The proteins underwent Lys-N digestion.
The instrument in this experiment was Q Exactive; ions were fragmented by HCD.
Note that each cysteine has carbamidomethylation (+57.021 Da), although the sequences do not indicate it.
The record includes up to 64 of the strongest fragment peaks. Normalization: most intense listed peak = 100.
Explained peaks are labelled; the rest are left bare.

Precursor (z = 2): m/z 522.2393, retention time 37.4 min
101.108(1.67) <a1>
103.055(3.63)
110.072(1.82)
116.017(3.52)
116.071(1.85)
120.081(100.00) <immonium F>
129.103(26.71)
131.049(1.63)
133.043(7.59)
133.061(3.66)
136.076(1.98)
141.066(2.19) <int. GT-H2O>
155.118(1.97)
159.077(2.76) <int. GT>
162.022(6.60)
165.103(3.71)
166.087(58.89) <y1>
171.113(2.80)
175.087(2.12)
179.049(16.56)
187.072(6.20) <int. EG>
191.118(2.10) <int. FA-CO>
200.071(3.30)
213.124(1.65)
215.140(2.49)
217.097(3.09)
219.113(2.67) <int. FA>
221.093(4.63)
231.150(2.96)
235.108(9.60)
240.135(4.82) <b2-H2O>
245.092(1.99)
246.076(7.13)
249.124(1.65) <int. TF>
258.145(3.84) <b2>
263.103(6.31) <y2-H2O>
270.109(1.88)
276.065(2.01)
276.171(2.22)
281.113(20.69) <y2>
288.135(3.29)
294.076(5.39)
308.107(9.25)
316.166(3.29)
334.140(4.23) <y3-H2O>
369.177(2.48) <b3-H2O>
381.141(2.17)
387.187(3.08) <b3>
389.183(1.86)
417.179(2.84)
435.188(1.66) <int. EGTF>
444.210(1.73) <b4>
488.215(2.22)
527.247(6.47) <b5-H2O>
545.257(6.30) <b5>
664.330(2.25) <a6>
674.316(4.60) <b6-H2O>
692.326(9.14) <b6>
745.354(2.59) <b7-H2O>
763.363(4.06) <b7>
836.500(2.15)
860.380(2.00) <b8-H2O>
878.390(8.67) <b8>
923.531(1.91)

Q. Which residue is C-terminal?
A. Phenylalanine, i.e. F.

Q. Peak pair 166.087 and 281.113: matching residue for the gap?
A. Measured gap 115.026 versus residue mass 115.027: a match to aspartate (D).

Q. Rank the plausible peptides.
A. KEEGTFADF - 0.99

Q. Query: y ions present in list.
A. y1 and y2.

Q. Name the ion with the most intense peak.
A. m/z 120.081 represents immonium F, namely the immonium ion of phenylalanine.

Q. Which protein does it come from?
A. EF-hand domain-containing protein (A0A1I8JSD6), residues 4 to 12; number of other genes with the same peptide: 6.

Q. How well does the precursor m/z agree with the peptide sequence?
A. By calculation the m/z is 522.2376, which means an error of +3.2 ppm.